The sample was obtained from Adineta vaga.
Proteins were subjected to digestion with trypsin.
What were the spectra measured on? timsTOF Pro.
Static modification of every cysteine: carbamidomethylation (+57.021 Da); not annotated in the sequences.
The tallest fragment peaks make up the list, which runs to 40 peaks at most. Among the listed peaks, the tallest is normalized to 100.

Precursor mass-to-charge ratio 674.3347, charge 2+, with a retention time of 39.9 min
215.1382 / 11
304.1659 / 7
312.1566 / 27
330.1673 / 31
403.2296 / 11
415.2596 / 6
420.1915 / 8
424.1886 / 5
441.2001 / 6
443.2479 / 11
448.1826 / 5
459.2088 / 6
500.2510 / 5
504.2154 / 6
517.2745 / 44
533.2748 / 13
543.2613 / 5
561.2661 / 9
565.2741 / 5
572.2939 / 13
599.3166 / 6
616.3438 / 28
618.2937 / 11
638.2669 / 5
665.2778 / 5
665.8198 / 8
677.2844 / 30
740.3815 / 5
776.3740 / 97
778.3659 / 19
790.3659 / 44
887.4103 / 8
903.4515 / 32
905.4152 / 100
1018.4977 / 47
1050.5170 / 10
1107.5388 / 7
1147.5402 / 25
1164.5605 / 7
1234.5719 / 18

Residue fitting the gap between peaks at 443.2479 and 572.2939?
Between the peaks lies a gap of 129.0460, matching glutamate (E), for which the residue mass is 129.0426.

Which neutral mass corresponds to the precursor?
M = (m/z − 1.00728) × 2 = 1346.655 Da.

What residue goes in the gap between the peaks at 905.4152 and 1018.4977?
They sit 113.0825 apart, and that matches leucine or isoleucine (L/I) (residue mass 113.0841).

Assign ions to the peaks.
- 304.1659: y2 +ER
- 403.2296: y3 +V
- 517.2745: y4 +N
- 616.3438: y5 +V
- 776.3740: y6 +C
- 905.4152: y7 +E
- 1018.4977: y8 +L
- 1147.5402: y9 +E
- 1234.5719: y10 +S
- 330.1673: b3 +LSE
- 443.2479: b4 +L
- 572.2939: b5 +E
- 500.2510: y4-NH3
- 599.3166: y5-NH3
- 887.4103: y7-H2O
- 565.2741: y9-H2O^2+
- 312.1566: b3-H2O
- 665.8198: parent-NH3^2+
- 459.2088: SELE internal

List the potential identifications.
LSELECVNVER
Match probability: 99%

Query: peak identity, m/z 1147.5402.
That peak, m/z 1147.5402, is y9: the last 9 residues (ELECVNVER), charge 1+.

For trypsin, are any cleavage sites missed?
There are none.

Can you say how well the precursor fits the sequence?
The error is +3.6 ppm relative to the theoretical m/z of 674.3323.

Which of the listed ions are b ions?
b3, b4 and b5.